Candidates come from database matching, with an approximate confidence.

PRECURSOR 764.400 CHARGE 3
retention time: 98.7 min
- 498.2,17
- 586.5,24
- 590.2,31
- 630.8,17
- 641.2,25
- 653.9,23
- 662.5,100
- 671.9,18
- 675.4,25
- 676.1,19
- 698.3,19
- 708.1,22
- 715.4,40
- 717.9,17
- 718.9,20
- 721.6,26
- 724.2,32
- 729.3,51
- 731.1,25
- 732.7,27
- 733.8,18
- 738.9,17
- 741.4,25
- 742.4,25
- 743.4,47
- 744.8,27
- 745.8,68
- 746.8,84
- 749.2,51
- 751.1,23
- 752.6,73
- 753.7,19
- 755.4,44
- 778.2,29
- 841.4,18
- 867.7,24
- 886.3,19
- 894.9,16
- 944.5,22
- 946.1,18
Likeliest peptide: AGDLLVQEGLLYGLASTSVNDR [0.60]
Precursor neutral mass: 2290.178 Da
Fragment assignments: 590.2 [y5]; 778.2 [y7 +ST]; 894.9 [b18++]; 944.5 [b19++ or y9-H2O]

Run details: Origin (species): Pieris rapae rapae. Sample details: health: wild-caught adult male. The protease here was trypsin. Measured on Orbitrap Fusion Lumos (CID). Fragment tolerance: 0.5 m/z.